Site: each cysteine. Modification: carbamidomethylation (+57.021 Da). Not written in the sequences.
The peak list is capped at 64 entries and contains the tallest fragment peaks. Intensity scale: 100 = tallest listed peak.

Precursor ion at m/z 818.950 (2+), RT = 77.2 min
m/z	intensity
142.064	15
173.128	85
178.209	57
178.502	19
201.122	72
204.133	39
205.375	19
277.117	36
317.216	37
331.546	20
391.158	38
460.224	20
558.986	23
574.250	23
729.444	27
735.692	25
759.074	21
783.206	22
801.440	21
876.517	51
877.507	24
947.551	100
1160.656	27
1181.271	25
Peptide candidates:
* TVFENVAFALEVIGK (99%)
Chemical formula: C77H121N17O22 | Share of listed intensity explained: 63% | Cleavages seen: 7 of 14 | Protein: Cell division ATP-binding protein FtsE (ftsE, A0QU61) | Protein positions: 96-110 | Taxon: Mycolicibacterium smegmatis | Neutral mass: 1635.885 Da
Assigned peaks: a2 = 173.128, b2 = 201.122, y2 = 204.133, int. FE = 277.117, y3 = 317.216, int. FEN = 391.158, b5-17 = 574.250, y7 = 729.444, y8 = 876.517, y9 = 947.551, y11 = 1160.656

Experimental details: The sample analysed here came from Mycolicibacterium smegmatis. Sample details: material: cells; genotype: ApeB-FLAG; treatment: anhydrotetracycline induction; dose: 10 ng/mL anhydrotetracycline; time: stationary phase (24 h); medium: Middlebrook 7H9 with 0.2% glycerol and 0.05% Tween 80; extract: anti-FLAG immunoprecipitation eluate. The peptides result from digestion with trypsin. Spectra were acquired by HCD fragmentation; the instrument was Orbitrap Fusion Lumos.